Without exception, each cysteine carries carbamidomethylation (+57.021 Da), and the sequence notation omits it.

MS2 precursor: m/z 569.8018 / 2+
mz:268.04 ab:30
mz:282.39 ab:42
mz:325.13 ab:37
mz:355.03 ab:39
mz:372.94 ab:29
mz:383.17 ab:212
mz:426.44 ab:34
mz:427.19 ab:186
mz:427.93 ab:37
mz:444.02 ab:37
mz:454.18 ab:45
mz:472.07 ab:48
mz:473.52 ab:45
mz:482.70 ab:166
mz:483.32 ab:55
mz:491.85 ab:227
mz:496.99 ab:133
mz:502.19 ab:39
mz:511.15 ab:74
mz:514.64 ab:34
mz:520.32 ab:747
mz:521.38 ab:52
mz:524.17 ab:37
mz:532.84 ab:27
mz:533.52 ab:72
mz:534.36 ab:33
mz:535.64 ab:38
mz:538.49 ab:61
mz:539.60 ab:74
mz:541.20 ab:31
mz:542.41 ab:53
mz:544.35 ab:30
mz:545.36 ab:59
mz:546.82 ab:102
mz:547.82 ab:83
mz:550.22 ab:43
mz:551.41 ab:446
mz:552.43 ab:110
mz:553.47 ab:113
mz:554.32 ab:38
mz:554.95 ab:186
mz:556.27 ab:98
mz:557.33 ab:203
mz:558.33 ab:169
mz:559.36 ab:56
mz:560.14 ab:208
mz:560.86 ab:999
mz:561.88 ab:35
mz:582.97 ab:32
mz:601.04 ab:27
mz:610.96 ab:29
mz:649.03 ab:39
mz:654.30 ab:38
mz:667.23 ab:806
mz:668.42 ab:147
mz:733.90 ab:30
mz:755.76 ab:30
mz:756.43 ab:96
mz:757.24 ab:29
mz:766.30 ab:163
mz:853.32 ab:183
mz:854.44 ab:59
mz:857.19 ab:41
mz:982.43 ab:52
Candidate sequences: {"VGESVFHTTR[Label:13C(6)]": 0.99}
Theoretical neutral mass: 1137.5874 Da
Precursor mass error: +1.4 ppm
Intensity explained: 57%
Backbone bonds with an ion: 5 of 9
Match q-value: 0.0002
From protein: NADH dehydrogenase [ubiquinone] 1 alpha subcomplex subunit 13 (Ndufa13, Q9ERS2)
Position in protein: 106-115
Order not shown by the fragments: V1-G2, F6-H7, T8-R10
Ions assigned:
* 268.04 = b3-H2O
* 355.03 = b4-H2O
* 383.17 = y3
* 427.19 = y7^2
* 454.18 = b5-H2O
* 472.07 = b5
* 482.70 = y8-H2O^2
* 491.85 = y8^2
* 502.19 = y4-H2O
* 520.32 = y4 or y9^2
* 560.86 = p-H2O^2
* 667.23 = y5
* 668.42 = y5+i
* 756.43 = b7
* 757.24 = b7+i
* 766.30 = y6
* 853.32 = y7
* 854.44 = y7+i
* 982.43 = y8

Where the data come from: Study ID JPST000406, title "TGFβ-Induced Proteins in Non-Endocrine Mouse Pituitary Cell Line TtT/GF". The sample was taken from Mus musculus. Enzyme used for proteolysis: trypsin. Mass spectrometer used: LTQ Orbitrap. Fragments were measured at unit resolution, so match them within 0.5 m/z.